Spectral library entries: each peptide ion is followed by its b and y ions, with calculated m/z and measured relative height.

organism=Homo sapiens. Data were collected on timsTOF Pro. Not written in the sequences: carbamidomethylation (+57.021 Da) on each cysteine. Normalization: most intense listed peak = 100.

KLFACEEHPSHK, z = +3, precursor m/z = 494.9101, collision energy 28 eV
    picco 371.204 int. 69 <y3>
    picco 389.255 int. 74 <b3>
    picco 468.257 int. 100 <y4>
    picco 508.237 int. 59 <b8++>
    picco 512.219 int. 58 <y8++>
    picco 547.738 int. 81 <y9++>
    picco 621.272 int. 66 <y10++>
    picco 863.401 int. 46 <y7>
    picco 1023.431 int. 44 <y8>

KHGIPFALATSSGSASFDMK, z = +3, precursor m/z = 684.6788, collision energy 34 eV
    picco 436.267 int. 25 <b4>
    picco 468.277 int. 100 <b9++>
    picco 680.388 int. 55 <b6>
    picco 751.425 int. 29 <b7>
    picco 785.350 int. 30 <y7>
    picco 842.371 int. 42 <y8>
    picco 864.509 int. 66 <b8>
    picco 865.427 int. 39 <y17++>
    picco 935.546 int. 42 <b9>
    picco 1016.435 int. 51 <y10>
    picco 1123.626 int. 48 <b11>
    picco 1188.520 int. 37 <y12>

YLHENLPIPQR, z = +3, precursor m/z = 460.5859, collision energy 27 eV
    picco 272.132 int. 49 <b4++>
    picco 400.230 int. 100 <y3>
    picco 414.214 int. 76 <b3>
    picco 543.256 int. 32 <b4>
    picco 610.367 int. 47 <y5>
    picco 657.299 int. 30 <b5>
    picco 770.383 int. 36 <b6>

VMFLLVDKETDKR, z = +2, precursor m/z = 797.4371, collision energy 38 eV
    picco 303.214 int. 70 <y2>
    picco 378.185 int. 100 <b3>
    picco 491.269 int. 78 <b4>
    picco 604.353 int. 72 <b5>
    picco 648.331 int. 41 <y5>
    picco 776.426 int. 50 <y6>
    picco 818.448 int. 42 <b7>
    picco 891.453 int. 33 <y7>
    picco 990.521 int. 64 <y8>
    picco 1103.605 int. 43 <y9>
    picco 1216.690 int. 21 <y10>
    picco 1291.660 int. 28 <b11>

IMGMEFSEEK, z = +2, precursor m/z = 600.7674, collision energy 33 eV
    picco 302.153 int. 79 <b3>
    picco 405.198 int. 55 <y3>
    picco 492.230 int. 79 <y4>
    picco 639.298 int. 74 <y5>
    picco 768.341 int. 23 <y6>
    picco 899.382 int. 53 <y7>
    picco 956.403 int. 100 <y8>
    picco 1087.443 int. 20 <y9>

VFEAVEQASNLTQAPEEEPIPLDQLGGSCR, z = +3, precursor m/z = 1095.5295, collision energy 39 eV
    picco 247.144 int. 81 <b2>
    picco 376.187 int. 35 <b3>
    picco 447.224 int. 35 <b4>
    picco 536.225 int. 45 <y5>
    picco 546.292 int. 6 <b5>
    picco 551.769 int. 48 <y10++>
    picco 649.309 int. 38 <y6>
    picco 656.838 int. 44 <y12++>
    picco 675.335 int. 45 <b6>
    picco 721.359 int. 100 <y13++>
    picco 777.367 int. 27 <y7>
    picco 803.393 int. 40 <b7>
    picco 874.430 int. 38 <b8>
    picco 892.394 int. 46 <y8>
    picco 898.928 int. 67 <y16++>
    picco 934.446 int. 34 <y17++>
    picco 961.463 int. 25 <b9>
    picco 1005.478 int. 30 <y9>
    picco 1049.000 int. 49 <y19++>
    picco 1075.505 int. 38 <b10>
    picco 1102.531 int. 14 <y10>
    picco 1105.542 int. 43 <y20++>
    picco 1188.589 int. 54 <b11>
    picco 1206.079 int. 12 <y22++>
    picco 1215.615 int. 18 <y11>
    picco 1312.668 int. 45 <y12>
    picco 1417.696 int. 32 <b13>
    picco 1488.733 int. 24 <b14>
    picco 1570.753 int. 13 <y14>

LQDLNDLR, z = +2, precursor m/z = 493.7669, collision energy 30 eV
    picco 288.203 int. 100 <y2>
    picco 357.177 int. 66 <b3>
    picco 403.230 int. 62 <y3>
    picco 517.273 int. 34 <y4>
    picco 630.357 int. 88 <y5>
    picco 745.384 int. 76 <y6>
    picco 873.442 int. 72 <y7>

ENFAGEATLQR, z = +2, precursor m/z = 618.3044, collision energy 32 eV
    picco 244.093 int. 52 <b2>
    picco 391.161 int. 35 <b3>
    picco 416.262 int. 28 <y3>
    picco 517.309 int. 71 <y4>
    picco 588.346 int. 58 <y5>
    picco 648.262 int. 50 <b6>
    picco 717.389 int. 58 <y6>
    picco 774.410 int. 100 <y7>
    picco 845.448 int. 62 <y8>
    picco 992.516 int. 55 <y9>